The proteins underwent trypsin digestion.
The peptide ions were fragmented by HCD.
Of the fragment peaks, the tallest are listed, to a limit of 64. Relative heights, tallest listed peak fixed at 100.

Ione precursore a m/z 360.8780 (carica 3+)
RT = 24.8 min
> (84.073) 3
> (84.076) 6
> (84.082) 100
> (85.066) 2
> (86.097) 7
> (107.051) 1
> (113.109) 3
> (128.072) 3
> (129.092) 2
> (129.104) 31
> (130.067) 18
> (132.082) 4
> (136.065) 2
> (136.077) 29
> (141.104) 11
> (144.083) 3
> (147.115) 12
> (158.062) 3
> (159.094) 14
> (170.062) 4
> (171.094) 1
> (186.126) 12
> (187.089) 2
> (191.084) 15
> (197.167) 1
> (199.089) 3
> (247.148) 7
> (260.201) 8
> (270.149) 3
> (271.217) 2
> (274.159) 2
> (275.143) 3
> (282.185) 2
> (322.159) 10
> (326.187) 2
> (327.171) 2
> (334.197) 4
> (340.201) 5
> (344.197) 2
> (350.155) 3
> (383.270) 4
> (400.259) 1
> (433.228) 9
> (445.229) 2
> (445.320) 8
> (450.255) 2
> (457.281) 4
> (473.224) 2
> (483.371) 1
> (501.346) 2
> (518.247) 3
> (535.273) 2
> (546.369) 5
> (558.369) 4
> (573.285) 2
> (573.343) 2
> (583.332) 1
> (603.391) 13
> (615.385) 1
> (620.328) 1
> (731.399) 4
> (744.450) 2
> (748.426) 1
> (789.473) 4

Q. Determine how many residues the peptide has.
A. Residues: 8.

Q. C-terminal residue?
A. K, lysine.

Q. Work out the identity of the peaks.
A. 147.115 (y1 +K) | 260.201 (y2 +I) | 445.320 (y3 +K(cam)) | 546.369 (y4 +T) | 603.391 (y5 +G) | 789.473 (y6 +W) | 535.273 (b4) | 129.104 (y1-H2O) | 274.159 (b2-H2O) | 275.143 (b2-NH3) | 518.247 (b4-NH3) | 450.255 (a3) | 326.187 (internal GTK(cam)-H2O) | 344.197 (internal GTK(cam)) | 400.259 (internal TK(cam)I) | 457.281 (internal GTK(cam)I) | 84.082 (imm K-NH3) | 86.097 (imm L/I) | 136.077 (imm Y) | 159.094 (imm W)

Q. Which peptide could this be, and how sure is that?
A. KYWGTK(cam)IK
Probability correct: 90%

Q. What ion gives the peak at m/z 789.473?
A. Assignment for m/z 789.473: y6, i.e. the last 6 residues (WGTKIK), charge 1+.

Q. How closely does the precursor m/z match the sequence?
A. Calc. m/z 360.8782, error -0.5 ppm.

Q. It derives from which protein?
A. Chymotrypsinogen A (P00766, Bos taurus), residues 170 to 177 (not unique: other genes encoding it, 1).